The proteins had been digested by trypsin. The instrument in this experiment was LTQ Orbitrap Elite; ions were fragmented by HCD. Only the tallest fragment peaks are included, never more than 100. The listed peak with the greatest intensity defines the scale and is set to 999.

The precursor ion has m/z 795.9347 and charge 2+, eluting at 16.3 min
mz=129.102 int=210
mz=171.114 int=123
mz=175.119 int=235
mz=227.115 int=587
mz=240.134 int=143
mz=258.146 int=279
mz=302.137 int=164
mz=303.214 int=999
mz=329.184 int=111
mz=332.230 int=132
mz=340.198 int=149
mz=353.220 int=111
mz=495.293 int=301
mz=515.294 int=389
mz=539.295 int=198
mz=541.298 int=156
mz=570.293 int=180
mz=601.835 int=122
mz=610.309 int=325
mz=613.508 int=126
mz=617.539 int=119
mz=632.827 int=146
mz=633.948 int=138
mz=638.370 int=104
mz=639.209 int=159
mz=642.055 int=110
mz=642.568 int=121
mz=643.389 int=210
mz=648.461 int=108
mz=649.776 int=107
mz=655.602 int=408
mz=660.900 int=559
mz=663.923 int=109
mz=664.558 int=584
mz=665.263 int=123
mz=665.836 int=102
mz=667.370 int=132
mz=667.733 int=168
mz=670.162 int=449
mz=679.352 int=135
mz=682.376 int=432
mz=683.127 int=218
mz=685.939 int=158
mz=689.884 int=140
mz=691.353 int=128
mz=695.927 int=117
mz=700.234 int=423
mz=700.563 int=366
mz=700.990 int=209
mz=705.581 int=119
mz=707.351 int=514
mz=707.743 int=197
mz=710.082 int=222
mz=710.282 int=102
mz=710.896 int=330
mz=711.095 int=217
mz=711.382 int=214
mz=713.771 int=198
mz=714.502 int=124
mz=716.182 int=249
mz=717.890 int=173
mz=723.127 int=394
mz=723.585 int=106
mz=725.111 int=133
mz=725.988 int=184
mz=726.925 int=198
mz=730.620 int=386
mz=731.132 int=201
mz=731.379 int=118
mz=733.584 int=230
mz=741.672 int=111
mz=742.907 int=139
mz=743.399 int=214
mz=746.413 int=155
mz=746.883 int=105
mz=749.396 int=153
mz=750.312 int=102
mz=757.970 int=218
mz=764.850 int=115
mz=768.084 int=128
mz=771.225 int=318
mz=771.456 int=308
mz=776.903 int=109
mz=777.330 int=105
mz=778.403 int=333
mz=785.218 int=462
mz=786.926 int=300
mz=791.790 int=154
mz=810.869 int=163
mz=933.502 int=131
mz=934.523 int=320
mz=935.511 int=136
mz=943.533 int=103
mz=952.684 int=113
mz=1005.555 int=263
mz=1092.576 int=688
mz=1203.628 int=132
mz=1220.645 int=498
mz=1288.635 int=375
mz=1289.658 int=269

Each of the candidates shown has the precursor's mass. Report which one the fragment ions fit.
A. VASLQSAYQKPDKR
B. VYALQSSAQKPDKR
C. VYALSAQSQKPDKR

A
Matched b and y fragment ions: 14 for A, 8 for B and 7 for C.

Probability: 99%
Fragment assignments:
175.119,y1
303.214,y2
515.294,y4
643.389,y5
771.456,y6
934.523,y7
1005.555,y8
1092.576,y9
1220.645,y10
667.370,y11++
710.896,y12++
746.413,y13++
171.114,b2
258.146,b3
1288.635,b12
1203.628,y10-NH3
240.134,b3-H2O
353.220,b4-H2O
786.926,precursor-H2O++
329.184,internal SLQ